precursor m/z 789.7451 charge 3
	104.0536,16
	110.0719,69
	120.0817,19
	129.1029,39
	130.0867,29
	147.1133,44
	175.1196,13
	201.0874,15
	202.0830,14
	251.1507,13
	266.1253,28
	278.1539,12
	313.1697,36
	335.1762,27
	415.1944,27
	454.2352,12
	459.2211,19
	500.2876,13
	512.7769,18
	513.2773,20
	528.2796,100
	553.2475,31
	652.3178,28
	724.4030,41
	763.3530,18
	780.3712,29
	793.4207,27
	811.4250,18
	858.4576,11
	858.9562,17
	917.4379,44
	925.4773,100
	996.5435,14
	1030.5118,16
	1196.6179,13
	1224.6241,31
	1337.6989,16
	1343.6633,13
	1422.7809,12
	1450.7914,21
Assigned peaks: 104.05 -> M immonium; 110.07 -> H immonium; 129.10 -> y1-H2O; 130.09 -> y1-NH3; 147.11 -> y1; 201.09 -> int AE; 202.08 -> int SN; 251.15 -> int LH; 266.13 -> int HQ; 278.15 -> y2; 313.17 -> b5++; 335.18 -> y3; 415.19 -> b3; 454.24 -> b8-H2O++; 459.22 -> y8++; 500.29 -> a4; 512.78 -> b9++; 513.28 -> b9++ 13C; 528.28 -> b4; 553.25 -> y5; 652.32 -> y6; 724.40 -> b6; 763.35 -> y7-NH3; 780.37 -> y7; 793.42 -> b7-H2O; 811.43 -> b7; 858.46 -> b15++; 858.96 -> b15++ 13C; 917.44 -> y8; 925.48 -> b8; 1030.51 -> y9; 1224.62 -> b11; 1337.70 -> b12; 1450.79 -> b13
Possible sequences:
* REEIPVSNVAELLHQVSMGMK (99%)
Molecular formula: C101H171N29O32S2
Calculated monoisotopic mass: 2366.2086 Da
Precursor error: +2.0 ppm
Matched intensity: 92%
Organism: Homo sapiens
Order not fixed by the main ion series: R1-E3, A10-E11, S17-M18

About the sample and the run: Source species: Homo sapiens. Recorded for this sample: strain: SW480; material: colon carcinoma cells; treatment: KP1537; extract: cytoplasmic fraction; method: shotgun LC-MS/MS, Q Exactive. enzyme=trypsin. Spectra were acquired by HCD fragmentation.